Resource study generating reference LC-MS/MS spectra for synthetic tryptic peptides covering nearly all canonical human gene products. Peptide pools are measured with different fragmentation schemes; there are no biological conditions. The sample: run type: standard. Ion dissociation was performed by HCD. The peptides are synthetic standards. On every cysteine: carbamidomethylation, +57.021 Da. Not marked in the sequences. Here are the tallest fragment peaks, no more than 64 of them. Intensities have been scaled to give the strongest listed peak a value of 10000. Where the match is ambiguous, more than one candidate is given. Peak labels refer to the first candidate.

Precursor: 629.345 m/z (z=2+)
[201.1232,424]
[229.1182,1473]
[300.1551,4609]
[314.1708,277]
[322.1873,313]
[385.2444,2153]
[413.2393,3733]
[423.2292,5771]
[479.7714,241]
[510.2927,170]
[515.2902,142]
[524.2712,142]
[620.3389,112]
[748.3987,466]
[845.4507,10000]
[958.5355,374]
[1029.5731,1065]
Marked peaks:
  322.1873 y2 +FR
  748.3987 y6
  845.4507 y7 +P
  423.2292 y7++
  958.5355 y8 +L
  479.7714 y8++
  1029.5731 y9 +A
  515.2902 y9++
  229.1182 b2 +VE
  300.1551 b3 +A
  413.2393 b4 +L
  510.2927 b5 +P
  201.1232 a2
  385.2444 a4
  620.3389 precursor-H2O++
  314.1708 int EAL
  524.2712 int PPLTD
Best candidate: VEALPPLTDFR
Assignment confidence: confident, 99%
Modifications: none
Molecular formula: C58H92N14O17
Calculated monoisotopic mass: 1256.6765 Da
Share of listed intensity explained: 100%
Measured neutral mass: 1256.675 Da